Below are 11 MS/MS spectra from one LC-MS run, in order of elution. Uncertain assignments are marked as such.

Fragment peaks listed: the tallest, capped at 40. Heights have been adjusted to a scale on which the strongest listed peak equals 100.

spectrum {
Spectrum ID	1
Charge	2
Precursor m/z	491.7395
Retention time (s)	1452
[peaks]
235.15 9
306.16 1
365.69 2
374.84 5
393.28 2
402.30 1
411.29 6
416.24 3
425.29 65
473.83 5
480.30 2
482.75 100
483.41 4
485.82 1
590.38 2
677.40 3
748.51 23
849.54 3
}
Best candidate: (tmt)-C(cam)LSSATD
Probability: 0.99
Modifications: a TMT 6/10/11-plex tag on the N-terminus and carbamidomethylation on C1
Chemical formula: C36[13C]4H68N9[15N]O16S
Precursor mass error: +0.5 ppm
From protein: Protein transport protein Sec31A (SEC31A, O94979)
Species: Homo sapiens
Marked peaks:
  482.75 p-18^2
  748.51 b5
  235.15 y2
  849.54 b6
  677.40 b4
  590.38 b3
  393.28 y4
  480.30 y5
  306.16 y3

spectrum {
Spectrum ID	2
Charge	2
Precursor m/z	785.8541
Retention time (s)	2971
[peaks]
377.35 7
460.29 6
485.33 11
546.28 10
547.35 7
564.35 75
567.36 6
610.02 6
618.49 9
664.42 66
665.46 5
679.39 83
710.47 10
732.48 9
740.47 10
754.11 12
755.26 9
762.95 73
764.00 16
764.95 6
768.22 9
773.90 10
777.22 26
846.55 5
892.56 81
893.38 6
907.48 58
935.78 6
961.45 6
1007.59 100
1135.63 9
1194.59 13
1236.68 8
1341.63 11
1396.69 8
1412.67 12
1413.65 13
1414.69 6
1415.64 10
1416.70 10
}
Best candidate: (tmt)-FS(fo)GDLDDQTC(cam)R
Probability: 0.85
Modifications: a TMT 6/10/11-plex tag on the N-terminus, formylation on S2 and carbamidomethylation on C10
Chemical formula: C61[13C]4H100N17[15N]O25S
Precursor mass error: +0.3 ppm
From protein: Lupus La protein (SSB, P05455)
Species: Homo sapiens
Marked peaks:
  1007.59 b7
  679.39 y5
  892.56 b6
  564.35 y4
  664.42 b4
  907.48 y7
  777.22 p-18^2
  1194.59 y10
  546.28 y4-18
  1135.63 b8
  1396.69 b10
  1236.68 b9
  377.35 b1
  893.38 b6 isotope
  665.46 b4 isotope

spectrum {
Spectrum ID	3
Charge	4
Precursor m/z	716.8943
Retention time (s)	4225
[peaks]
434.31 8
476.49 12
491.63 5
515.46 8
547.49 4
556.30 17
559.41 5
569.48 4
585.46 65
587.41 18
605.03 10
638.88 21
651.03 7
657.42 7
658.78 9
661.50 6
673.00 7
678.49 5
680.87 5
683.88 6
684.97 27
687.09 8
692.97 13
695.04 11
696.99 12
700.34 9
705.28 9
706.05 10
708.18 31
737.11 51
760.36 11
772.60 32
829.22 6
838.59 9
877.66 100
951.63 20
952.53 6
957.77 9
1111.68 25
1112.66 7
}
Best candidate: (tmt)-QQTPPGLC(cam)PLAGN(deam)SVHEDK(tmt)K(tmt)
Probability: 0.90
Modifications: a TMT 6/10/11-plex tag on the N-terminus, carbamidomethylation on C8, deamidation on N13, a TMT 6/10/11-plex tag on K19 and a TMT 6/10/11-plex tag on K20
Chemical formula: C116[13C]12H209N30[15N]3O38S
Precursor mass error: +0.4 ppm
From protein: Oligoribonuclease, mitochondrial (REXO2, Q9Y3B8)
Species: Homo sapiens
Marked peaks:
  877.66 y12^2
  585.46 y12^3
  737.11 y9^2
  772.60 y10^2
  1111.68 b8
  638.88 y13^3
  951.63 b7
  587.41 b3
  476.49 b7^2
  696.99 b11^2
  760.36 y17^3
  605.03 b9^2
  957.77 y13^2
  838.59 b6
  515.46 y10^3
  651.03 y7^2
  1112.66 b8 isotope
  829.22 y11^2
  952.53 b7 isotope
  661.50 b10^2
  559.41 a3
  569.48 b3-18

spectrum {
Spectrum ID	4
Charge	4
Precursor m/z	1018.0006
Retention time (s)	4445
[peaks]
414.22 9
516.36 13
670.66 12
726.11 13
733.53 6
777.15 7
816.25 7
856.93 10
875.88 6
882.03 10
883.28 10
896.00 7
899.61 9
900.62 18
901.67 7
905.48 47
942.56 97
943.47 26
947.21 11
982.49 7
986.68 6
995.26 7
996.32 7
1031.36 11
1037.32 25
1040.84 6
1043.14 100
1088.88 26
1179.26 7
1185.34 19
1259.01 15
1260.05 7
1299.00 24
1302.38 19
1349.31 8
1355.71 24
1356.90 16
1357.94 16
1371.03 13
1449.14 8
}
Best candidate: (tmt)-IAVSTQAWNQHSGVVRPDGHSQGAPNSDPSLEPEDR selected as M+1
Probability: 0.90
Modifications: a TMT 6/10/11-plex tag on the N-terminus
Chemical formula: C169[13C]4H268N53[15N]O60
From protein: Double-stranded RNA-specific adenosine deaminase (ADAR, P55265)
Species: Homo sapiens
Marked peaks:
  1043.14 b28^3
  942.56 y8
  905.48 b24^3
  943.47 y8 isotope
  1088.88 b18^2
  1355.71 y12
  1299.00 b35^3
  1302.38 y25^2
  900.62 b7
  1356.90 y12 isotope
  1259.01 y24^2
  516.36 y4
  1371.03 y26^2
  726.11 b18^3
  1031.36 b17^2
  947.21 y18^2
  901.67 b7 isotope
  777.15 b12^2
  982.49 b16^2
  733.53 b11^2

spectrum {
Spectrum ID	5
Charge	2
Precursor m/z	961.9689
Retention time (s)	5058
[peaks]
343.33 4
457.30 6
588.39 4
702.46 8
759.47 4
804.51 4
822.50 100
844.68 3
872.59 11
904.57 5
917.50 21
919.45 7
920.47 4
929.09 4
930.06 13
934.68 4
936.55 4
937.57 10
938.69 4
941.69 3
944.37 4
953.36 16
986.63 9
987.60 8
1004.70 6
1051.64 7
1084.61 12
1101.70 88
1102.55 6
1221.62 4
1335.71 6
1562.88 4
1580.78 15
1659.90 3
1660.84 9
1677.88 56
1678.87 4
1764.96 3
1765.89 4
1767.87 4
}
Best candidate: (tmt)-INMNGINN(deam)SSGMVDAR
Probability: 0.98
Modifications: a TMT 6/10/11-plex tag on the N-terminus and deamidation on N8
Chemical formula: C74[13C]4H132N23[15N]O28S2
Precursor mass error: +2.3 ppm
From protein: Ubiquitin-conjugating enzyme E2 variant 2 (UBE2V2, Q15819)
Species: Homo sapiens
Marked peaks:
  822.50 y8
  1101.70 b8
  1677.88 b14
  953.36 p-18^2
  1580.78 y15
  1084.61 b8-17
  872.59 b6
  937.57 y9
  986.63 b7
  1660.84 b14-17
  702.46 b4
  919.45 y9-18
  1051.64 y10
  1102.55 b8 isotope
  1335.71 y13
  457.30 b2
  1221.62 y12
  1678.87 b14 isotope
  1562.88 b13
  588.39 b3
  759.47 b5
  804.51 y8-18
  343.33 b1
  938.69 y9 isotope
  1659.90 b14-18
  844.68 a6

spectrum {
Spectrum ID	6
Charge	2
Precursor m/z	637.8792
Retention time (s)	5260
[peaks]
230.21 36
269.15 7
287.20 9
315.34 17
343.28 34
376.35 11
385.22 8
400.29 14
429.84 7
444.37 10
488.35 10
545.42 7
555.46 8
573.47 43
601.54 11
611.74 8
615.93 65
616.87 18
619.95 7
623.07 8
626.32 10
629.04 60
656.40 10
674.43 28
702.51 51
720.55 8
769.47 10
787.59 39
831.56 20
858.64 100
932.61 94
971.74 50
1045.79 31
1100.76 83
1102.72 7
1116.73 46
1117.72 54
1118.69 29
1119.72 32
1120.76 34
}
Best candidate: (tmt)-LTQ(deam)TLAIER
Probability: 0.99
Modifications: a TMT 6/10/11-plex tag on the N-terminus and deamidation on Q3
Chemical formula: C53[13C]4H100N13[15N]O18
Precursor mass error: -0.5 ppm
From protein: Septin-1 (SEPTIN1, Q8WYJ6)
Species: Homo sapiens
Marked peaks:
  858.64 b6
  932.61 y8
  1100.76 b8
  629.04 p-18^2
  702.51 y6
  971.74 b7
  573.47 b3
  787.59 b5
  343.28 b1
  674.43 b4
  831.56 y7
  315.34 a1
  400.29 y3-17
  601.54 y5
  488.35 y4
  769.47 b5-18
  444.37 b2
  656.40 b4-18
  287.20 y2-17
  555.46 b3-18
  545.42 a3

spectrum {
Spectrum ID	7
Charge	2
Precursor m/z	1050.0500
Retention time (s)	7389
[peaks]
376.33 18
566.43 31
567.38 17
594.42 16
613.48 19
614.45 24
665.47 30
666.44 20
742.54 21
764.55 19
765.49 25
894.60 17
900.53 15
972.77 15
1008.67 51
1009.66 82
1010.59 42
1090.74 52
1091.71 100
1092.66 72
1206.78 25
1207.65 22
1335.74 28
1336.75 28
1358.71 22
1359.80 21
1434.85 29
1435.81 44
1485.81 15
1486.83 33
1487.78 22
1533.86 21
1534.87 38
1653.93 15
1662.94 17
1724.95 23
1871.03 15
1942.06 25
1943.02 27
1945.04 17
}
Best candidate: unknown

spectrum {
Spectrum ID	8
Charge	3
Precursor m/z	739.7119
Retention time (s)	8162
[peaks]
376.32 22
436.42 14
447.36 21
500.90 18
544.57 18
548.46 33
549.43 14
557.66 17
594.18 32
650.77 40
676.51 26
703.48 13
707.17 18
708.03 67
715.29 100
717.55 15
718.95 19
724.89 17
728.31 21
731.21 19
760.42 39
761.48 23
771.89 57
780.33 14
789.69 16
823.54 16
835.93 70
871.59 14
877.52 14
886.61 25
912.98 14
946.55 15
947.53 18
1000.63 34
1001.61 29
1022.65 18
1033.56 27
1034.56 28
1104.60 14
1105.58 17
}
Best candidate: (tmt)-LVGS(fo)QEELASWGHEYVR
Probability: 0.35
Marked peaks:
  760.42 y6
  1000.63 b7
  548.46 b8-18^2
  1033.56 y8
  761.48 y6 isotope
  557.66 b8^2
  946.55 y7
  871.59 b6
  1104.60 y9
  703.48 y5

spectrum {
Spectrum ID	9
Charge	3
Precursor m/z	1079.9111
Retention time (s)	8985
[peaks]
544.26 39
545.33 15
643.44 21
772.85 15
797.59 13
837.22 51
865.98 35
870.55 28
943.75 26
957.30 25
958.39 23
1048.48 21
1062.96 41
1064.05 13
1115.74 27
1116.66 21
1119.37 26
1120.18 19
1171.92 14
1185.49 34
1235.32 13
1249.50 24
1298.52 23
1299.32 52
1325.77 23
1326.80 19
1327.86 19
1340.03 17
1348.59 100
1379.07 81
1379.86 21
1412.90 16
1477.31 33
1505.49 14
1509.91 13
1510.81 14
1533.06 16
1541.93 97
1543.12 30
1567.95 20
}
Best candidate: (tmt)-GPVPGPR(me)GPIPSGMQGPSPINMGAVVPQGSR
Probability: 0.30
Marked peaks:
  544.26 y5
  870.55 y9
  1115.74 y11
  1119.37 b21^2
  957.30 b18^2
  1325.77 y13
  1298.52 b25^2
  1116.66 y11 isotope
  643.44 y6
  1326.80 y13 isotope
  1412.90 b13
  545.33 y5 isotope
  1510.81 y15 isotope
  1171.92 b10
  1509.91 y15

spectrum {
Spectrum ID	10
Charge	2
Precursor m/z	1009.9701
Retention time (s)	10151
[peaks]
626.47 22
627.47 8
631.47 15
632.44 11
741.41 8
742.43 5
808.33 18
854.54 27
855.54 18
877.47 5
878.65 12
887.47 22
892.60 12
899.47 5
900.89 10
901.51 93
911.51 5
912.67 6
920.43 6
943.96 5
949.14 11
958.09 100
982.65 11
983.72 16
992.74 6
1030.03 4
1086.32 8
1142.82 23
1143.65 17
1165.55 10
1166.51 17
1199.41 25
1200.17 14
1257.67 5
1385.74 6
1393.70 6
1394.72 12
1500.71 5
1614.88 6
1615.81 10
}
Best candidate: (tmt)-EGPIDLGAC(cam)NQDDWIS
Probability: 0.90
Modifications: a TMT 6/10/11-plex tag on the N-terminus and carbamidomethylation on C9
Chemical formula: C83[13C]4H132N21[15N]O31S
Precursor mass error: +0.1 ppm
From protein: Ubiquitin carboxyl-terminal hydrolase isozyme L5 (UCHL5, Q9Y5K5)
Species: Homo sapiens
Marked peaks:
  854.54 b6
  626.47 b4
  855.54 b6 isotope
  982.65 b8
  1165.55 y10
  627.47 b4 isotope
  741.41 b5
  1614.88 b13
  1393.70 y12
  911.51 b7
  877.47 y7

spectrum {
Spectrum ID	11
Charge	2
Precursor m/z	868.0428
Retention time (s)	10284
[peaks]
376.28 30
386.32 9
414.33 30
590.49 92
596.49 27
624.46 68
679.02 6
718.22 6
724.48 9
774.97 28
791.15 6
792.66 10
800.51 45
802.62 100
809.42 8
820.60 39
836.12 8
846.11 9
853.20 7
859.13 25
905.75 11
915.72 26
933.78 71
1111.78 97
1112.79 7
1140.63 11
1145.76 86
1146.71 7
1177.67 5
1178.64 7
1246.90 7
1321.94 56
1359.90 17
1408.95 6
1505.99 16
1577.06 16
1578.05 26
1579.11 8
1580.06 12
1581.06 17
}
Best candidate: (tmt)-PSPLPVIPDTIK(tmt)
Probability: 0.99
Modifications: a TMT 6/10/11-plex tag on the N-terminus and a TMT 6/10/11-plex tag on K12
Chemical formula: C76[13C]8H141N15[15N]2O21
Precursor mass error: +0.8 ppm
From protein: E3 ubiquitin-protein ligase HUWE1 (HUWE1, Q7Z6Z7)
Species: Homo sapiens
Marked peaks:
  802.62 y5
  1111.78 y8
  590.49 y3
  1145.76 b9
  933.78 b7
  624.46 b4
  1321.94 y10
  820.60 b6
  414.33 b2
  376.28 y1
  596.49 a4
  915.72 y6
  859.13 p-18^2
  1359.90 b11
  905.75 a7
  792.66 a6
  386.32 a2
  1146.71 b9 isotope
  1246.90 b10
  1112.79 y8 isotope
  1408.95 y11

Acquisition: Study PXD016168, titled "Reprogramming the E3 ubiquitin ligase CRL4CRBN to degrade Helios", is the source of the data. Sampled organism(s): Homo sapiens. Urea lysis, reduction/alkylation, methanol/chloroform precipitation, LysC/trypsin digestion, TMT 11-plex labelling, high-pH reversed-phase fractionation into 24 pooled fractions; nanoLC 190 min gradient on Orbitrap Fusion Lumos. Experimental condition: run type: fraction series; strain: Jurkat; material: cells; health: T-cell acute lymphoblastic leukemia cell line; time: 4 hours; tmt channels: vehicle (DMSO) x3, ALV1 1 µM, ALV2 1 µM; fraction: 18. Protease: trypsin. Measured on Orbitrap Fusion Lumos (CID). Low-resolution MS/MS; allow 0.5 m/z on fragment masses.